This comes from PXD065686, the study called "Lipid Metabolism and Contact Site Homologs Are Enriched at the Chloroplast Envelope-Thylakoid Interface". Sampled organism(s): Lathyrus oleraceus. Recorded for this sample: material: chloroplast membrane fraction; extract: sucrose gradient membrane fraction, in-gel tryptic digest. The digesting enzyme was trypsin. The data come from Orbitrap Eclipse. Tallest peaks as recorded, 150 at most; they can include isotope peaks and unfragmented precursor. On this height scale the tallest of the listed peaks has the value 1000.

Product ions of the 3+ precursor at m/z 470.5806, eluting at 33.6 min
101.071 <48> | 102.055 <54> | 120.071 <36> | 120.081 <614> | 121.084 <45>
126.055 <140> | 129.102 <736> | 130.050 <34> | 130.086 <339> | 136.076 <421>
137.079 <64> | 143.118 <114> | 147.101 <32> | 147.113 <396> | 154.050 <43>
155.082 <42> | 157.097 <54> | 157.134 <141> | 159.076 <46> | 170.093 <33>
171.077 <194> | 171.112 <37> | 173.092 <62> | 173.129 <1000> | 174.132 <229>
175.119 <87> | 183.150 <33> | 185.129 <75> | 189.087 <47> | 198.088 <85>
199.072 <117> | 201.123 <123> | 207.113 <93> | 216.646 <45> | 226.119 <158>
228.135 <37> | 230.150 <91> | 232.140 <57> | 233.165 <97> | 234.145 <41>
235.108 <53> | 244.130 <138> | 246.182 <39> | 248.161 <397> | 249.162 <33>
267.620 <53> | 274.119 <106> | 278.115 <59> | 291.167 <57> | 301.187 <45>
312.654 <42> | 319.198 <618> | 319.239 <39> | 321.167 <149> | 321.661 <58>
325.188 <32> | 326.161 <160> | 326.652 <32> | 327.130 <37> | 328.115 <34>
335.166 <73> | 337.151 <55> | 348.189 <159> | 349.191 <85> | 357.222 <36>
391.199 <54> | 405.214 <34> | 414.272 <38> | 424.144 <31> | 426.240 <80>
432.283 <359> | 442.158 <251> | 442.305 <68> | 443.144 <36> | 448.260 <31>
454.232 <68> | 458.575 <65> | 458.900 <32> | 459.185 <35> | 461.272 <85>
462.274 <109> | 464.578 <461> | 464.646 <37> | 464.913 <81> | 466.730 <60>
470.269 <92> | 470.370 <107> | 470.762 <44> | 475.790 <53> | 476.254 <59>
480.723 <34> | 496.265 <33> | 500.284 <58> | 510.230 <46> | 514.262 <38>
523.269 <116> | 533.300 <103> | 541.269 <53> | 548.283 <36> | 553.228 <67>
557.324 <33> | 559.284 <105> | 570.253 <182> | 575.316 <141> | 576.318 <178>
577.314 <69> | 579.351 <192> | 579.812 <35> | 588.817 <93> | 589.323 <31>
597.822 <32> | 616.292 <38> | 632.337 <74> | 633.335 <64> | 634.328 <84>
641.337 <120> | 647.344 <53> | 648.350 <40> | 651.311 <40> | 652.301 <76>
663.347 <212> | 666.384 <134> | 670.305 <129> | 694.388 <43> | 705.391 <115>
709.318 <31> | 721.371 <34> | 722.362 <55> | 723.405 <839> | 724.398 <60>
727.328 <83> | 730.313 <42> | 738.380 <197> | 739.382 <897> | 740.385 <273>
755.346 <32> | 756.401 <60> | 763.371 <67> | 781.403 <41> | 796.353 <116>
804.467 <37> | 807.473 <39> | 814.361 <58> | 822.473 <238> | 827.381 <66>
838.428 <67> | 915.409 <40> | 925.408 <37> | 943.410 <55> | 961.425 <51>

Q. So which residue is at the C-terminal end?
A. Lysine, i.e. K.

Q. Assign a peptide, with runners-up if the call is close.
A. QSEDKVGSFIATK (99%)

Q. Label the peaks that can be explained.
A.
y1: 147.113
y2: 248.161
y3: 319.198
y4: 432.283
y4(2+): 216.646
y5: 579.351
y6: 666.384
y7: 723.405
y8: 822.473
y9(2+): 475.790
y10(2+): 533.300
y11(2+): 597.822
y12(2+): 641.337
y1-H2O: 129.102
y1-NH3: 130.086
y2-H2O: 230.150
y3-H2O: 301.187
y4-H2O: 414.272
y7-H2O: 705.391
y8-H2O: 804.467
y11-H2O(2+): 588.817
y12-H2O(2+): 632.337
b2-H2O: 198.088
b2-NH3: 199.072
b3-H2O: 327.130
b3-NH3: 328.115
b4-H2O: 442.158
b4-NH3: 443.144
b5-H2O: 570.253
b6-NH3: 670.305
b6-H2O(2+): 335.166
b7-NH3: 727.328
b8-NH3: 814.361
b9-NH3: 961.425
b9-H2O(2+): 480.723
a1: 101.071
prec-H2O(3+): 464.578
int AT-H2O: 155.082
int VG: 157.097
int IA-CO: 157.134
int AT: 173.092
int IA: 185.129
int SF-CO: 207.113
int SF: 235.108
int DK: 244.130
int VGSF: 391.199
int GSFI: 405.214
E immonium: 102.055
F immonium: 120.081
F immonium isotope: 121.084
y2 isotope: 249.162
prec-H2O(3+) isotope: 464.913
y11-H2O(2+) isotope: 589.323

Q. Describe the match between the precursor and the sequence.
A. Calculated m/z 470.5805 implies an error of +0.1 ppm.

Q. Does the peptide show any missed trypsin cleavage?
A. Cleavage did not occur after K5; the total is 1.

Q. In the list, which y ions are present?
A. y1, y2, y3, y4, y5, y6, y7, y8, y9, y10, y11 and y12.

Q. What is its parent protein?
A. Smr domain-containing protein (KIW84_042400, A0A9D4XCB9, Pisum sativum), residues 683 to 695 (not unique: other genes encoding it, 1).